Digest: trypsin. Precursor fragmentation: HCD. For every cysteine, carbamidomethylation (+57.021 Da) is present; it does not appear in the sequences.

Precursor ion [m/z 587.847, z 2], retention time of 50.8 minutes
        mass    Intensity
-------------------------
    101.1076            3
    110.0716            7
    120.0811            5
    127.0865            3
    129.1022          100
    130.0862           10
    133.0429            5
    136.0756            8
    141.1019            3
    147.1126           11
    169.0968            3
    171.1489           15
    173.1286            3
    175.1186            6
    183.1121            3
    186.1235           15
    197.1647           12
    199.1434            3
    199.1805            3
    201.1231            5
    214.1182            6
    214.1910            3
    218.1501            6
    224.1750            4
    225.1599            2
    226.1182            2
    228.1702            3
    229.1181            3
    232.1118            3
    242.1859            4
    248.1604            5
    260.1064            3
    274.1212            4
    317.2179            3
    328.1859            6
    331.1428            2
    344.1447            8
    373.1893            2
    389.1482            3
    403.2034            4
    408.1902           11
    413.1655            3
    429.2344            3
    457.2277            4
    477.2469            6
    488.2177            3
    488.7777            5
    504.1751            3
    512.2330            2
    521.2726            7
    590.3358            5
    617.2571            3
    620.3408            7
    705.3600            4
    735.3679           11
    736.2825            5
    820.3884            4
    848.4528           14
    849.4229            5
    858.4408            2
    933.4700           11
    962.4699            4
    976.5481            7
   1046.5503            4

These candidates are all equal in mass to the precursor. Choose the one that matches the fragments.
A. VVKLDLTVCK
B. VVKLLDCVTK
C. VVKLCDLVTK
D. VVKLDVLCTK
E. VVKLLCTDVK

Answer D: VVKLDVLCTK. How many b and y ions match? 7 for A, 7 for B, 7 for C, 10 for D and 6 for E.

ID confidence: 0.99
Peak identities: 147.1126 [y1] | 248.1604 [y2] | 408.1902 [y3] | 521.2726 [y4] | 620.3408 [y5] | 735.3679 [y6] | 848.4528 [y7] | 976.5481 [y8] | 488.7777 [y8^2] | 199.1434 [b2] | 129.1022 [y1-18] | 130.0862 [y1-17] | 171.1489 [a2] | 328.1859 [internal-LDV] | 373.1893 [internal-VLC] | 488.2177 [internal-DVLC] | 101.1076 [immonium K] | 133.0429 [immonium C(cam)]
Looks chimeric with: KILDDICVAK/2 at m/z 587.83, with 218.1501 [y2] | 242.1859 [b2] | 317.2179 [y3] | 477.2469 [y4] | 590.3358 [y5] | 705.3600 [y6] | 820.3884 [y7] | 858.4408 [b7] | 933.4700 [y8] | 1046.5503 [y9]